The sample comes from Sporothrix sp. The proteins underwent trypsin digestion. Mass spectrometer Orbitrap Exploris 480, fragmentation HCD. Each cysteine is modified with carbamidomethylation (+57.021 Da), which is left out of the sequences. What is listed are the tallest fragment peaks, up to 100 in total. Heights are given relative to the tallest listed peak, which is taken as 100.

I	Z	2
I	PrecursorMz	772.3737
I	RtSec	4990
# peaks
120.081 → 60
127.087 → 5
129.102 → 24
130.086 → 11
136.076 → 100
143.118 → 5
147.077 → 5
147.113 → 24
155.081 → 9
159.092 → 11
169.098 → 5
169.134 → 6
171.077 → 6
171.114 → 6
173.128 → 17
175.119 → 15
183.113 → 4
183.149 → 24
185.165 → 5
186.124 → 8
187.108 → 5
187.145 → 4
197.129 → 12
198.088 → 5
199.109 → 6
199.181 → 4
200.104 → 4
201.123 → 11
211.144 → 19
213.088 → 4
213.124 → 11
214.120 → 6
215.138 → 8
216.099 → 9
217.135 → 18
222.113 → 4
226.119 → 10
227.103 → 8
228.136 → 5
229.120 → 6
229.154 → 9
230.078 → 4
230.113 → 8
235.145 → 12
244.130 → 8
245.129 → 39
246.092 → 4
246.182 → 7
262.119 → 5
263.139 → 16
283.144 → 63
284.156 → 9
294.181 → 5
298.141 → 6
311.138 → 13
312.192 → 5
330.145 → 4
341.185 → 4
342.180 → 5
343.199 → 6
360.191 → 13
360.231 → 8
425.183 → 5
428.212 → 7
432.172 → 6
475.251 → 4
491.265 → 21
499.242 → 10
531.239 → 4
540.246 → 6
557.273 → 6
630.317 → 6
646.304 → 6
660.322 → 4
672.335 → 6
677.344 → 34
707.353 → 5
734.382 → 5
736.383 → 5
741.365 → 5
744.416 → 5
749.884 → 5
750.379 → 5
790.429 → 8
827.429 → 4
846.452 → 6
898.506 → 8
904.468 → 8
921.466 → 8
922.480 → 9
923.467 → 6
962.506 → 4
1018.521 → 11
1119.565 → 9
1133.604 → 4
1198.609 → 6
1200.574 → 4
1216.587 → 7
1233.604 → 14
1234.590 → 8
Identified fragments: 147.113 (y1) | 246.182 (y2) | 491.265 (y4) | 677.344 (y5) | 790.429 (y6) | 904.468 (y7) | 1018.521 (y8) | 1119.565 (y9) | 1233.604 (y10) | 311.138 (b2) | 425.183 (b3) | 129.102 (y1-H2O) | 130.086 (y1-NH3) | 229.154 (y2-NH3) | 343.199 (y3-NH3) | 660.322 (y5-NH3) | 1216.587 (y10-NH3) | 283.144 (a2) | 186.124 (internal NV-CO) | 198.088 (internal NT-H2O) | 214.120 (internal NV) | 216.099 (internal NT) | 228.136 (internal NI) | 246.092 (internal MN) | 262.119 (internal FN) | 342.180 (internal NNI) | 432.172 (internal WMN) | 531.239 (internal WMNV) | 120.081 (F immonium) | 136.076 (Y immonium) | 159.092 (W immonium)
Assignment: YFNTNNIWMNVK (99%)
PTMs: none
Elemental formula: C71H102N18O19S
Matched intensity: 48%
Measured neutral mass: 1542.733 Da
Order not shown by the fragments: Y1-F2, M9-N10